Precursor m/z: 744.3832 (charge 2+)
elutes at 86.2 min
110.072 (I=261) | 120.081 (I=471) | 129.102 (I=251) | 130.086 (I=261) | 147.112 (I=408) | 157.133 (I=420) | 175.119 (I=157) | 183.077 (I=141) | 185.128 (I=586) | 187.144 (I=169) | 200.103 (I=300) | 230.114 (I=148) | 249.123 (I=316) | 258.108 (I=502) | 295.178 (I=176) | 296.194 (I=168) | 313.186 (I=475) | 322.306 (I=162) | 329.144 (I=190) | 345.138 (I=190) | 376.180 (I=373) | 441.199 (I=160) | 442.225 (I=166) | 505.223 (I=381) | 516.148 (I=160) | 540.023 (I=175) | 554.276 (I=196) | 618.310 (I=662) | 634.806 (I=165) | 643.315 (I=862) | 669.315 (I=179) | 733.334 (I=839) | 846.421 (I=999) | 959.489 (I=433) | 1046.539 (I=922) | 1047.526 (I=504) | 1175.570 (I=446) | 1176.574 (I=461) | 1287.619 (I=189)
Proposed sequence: LAQESILDLENDK
Certainty: 99%
Chemical formula: C63H106N16O25 | Calculated monoisotopic mass: 1486.7515 Da | Matched intensity: 75% | Source protein: Myosin-3 (Myh3, P13541) | Protein positions: 1062-1074 | Species: Mus musculus
Ions assigned:
y1-H2O	129.102
y1-NH3	130.086
y1	147.112
a2	157.133
b2	185.128
int. AQ	200.103
int. QE-CO	230.114
int. QE	258.108
b3-H2O	295.178
b3	313.186
int. AQE	329.144
int. QES	345.138
y3	376.180
b4	442.225
y4	505.223
y5	618.310
y11-H2O 2+	643.315
y6	733.334
y7	846.421
y8	959.489
y9	1046.539
y10	1175.570
y10 isotope	1176.574

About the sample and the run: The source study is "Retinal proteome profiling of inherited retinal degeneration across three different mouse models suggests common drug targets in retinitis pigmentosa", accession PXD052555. Sample: Mus musculus. Sample details: material: retina; genotype: Pde6b rd10 homozygous; health: retinitis pigmentosa model; time: postnatal day 38; setting: dark rearing to postnatal day 28, then cyclic light rearing for 9 days; sex: female. Proteolysis: trypsin. MS2 spectra: HCD, acquired on Q Exactive.